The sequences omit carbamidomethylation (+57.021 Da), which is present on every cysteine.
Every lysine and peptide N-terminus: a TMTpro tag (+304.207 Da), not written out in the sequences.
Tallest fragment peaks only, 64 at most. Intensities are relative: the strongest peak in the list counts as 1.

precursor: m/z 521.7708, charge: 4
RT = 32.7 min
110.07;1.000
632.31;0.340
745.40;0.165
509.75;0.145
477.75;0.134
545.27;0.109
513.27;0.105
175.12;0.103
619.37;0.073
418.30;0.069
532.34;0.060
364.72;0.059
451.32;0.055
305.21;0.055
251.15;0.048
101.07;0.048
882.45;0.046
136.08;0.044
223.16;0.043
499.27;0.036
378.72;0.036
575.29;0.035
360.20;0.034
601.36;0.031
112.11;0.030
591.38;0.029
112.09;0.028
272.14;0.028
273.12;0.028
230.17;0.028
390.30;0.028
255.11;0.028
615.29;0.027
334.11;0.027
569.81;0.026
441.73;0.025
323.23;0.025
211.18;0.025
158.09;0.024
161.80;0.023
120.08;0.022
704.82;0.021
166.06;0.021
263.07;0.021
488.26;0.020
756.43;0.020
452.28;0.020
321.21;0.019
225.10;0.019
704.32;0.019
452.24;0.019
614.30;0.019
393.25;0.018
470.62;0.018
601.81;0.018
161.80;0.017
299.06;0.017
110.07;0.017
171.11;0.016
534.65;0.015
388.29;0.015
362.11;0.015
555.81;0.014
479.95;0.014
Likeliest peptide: LNSHM[+15.9949]N[+0.9840]ALHLGSQANR (prob. 99%)
Explained intensity: 77% | Cleavages seen: 14 of 15 | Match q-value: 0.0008 | Measured neutral mass: 2083.054 Da
Matched peaks: 101.07 Imm-Q, 110.07 Imm-H, 112.09 Imm-R-NH3, 158.09 y1-NH3, 171.11 LG internal, 175.12 y1, 223.16 LH-CO internal, 225.10 SH internal, 251.15 LH internal, 255.11 GSQ-H2O internal, 263.07 M[+15.9949]N[+0.9840] internal, 272.14 y2-NH3, 273.12 GSQ internal, 305.21 whole tag, 334.11 M[+15.9949]N[+0.9840]A internal, 360.20 y3, 378.72 b4^2, 390.30 a1, 418.30 b1, 441.73 y8^2, 452.24 b5^2, 488.26 y4, 509.75 b6^2, 532.34 b2, 545.27 b7^2, 575.29 y5, 591.38 a3, 601.36 b3-H2O, 601.81 b8^2, 614.30 y6-H2O, 615.29 y6-NH3, 619.37 b3, 632.31 y6, 745.40 y7, 756.43 b4, 882.45 y8

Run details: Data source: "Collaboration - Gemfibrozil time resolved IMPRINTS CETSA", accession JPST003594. The sample was sourced from Homo sapiens. Proteolytic enzyme: trypsin. The instrument was Q Exactive, and the fragmentation method was HCD.